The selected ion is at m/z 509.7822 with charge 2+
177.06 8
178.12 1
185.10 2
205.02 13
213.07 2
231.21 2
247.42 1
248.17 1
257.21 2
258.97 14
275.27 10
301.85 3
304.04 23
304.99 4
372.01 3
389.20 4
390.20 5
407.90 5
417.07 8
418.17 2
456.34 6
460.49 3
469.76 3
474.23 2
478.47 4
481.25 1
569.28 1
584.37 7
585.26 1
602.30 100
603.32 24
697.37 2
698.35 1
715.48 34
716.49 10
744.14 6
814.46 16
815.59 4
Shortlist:
- GFVIPDDKK, 99%
Chemical formula: C47H75N11O14; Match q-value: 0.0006; Taxon: Bacillus subtilis; Stretches of unproven order: G1-F2, P5-D6
Ions assigned:
177.06 8 a2
178.12 1 none
185.10 2 none
205.02 13 b2
213.07 2 none
231.21 2 none
247.42 1 none
248.17 1 none
257.21 2 none
258.97 14 none
275.27 10 y2
301.85 3 y5++
304.04 23 b3
304.99 4 none
372.01 3 none
389.20 4 a4
390.20 5 y3
407.90 5 y7++
417.07 8 b4
418.17 2 b4 isotope
456.34 6 none
460.49 3 none
469.76 3 none
474.23 2 none
478.47 4 none
481.25 1 none
569.28 1 none
584.37 7 y5-H2O
585.26 1 none
602.30 100 y5
603.32 24 y5 isotope
697.37 2 none
698.35 1 none
715.48 34 y6
716.49 10 y6 isotope
744.14 6 b7
814.46 16 y7
815.59 4 y7 isotope

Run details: The biological material was derived from Bacillus subtilis subsp. subtilis str. 168. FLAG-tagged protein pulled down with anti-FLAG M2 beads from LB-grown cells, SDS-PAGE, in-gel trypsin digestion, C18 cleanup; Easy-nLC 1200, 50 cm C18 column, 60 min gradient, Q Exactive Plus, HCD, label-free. Experimental condition: strain: 168; material: cells; medium: LB; extract: anti-FLAG affinity pull-down, in-gel tryptic digest. The peptides come from proteins digested with trypsin. Spectra were acquired on Q Exactive Plus. The fragment scans are low resolution (about ±0.5 m/z).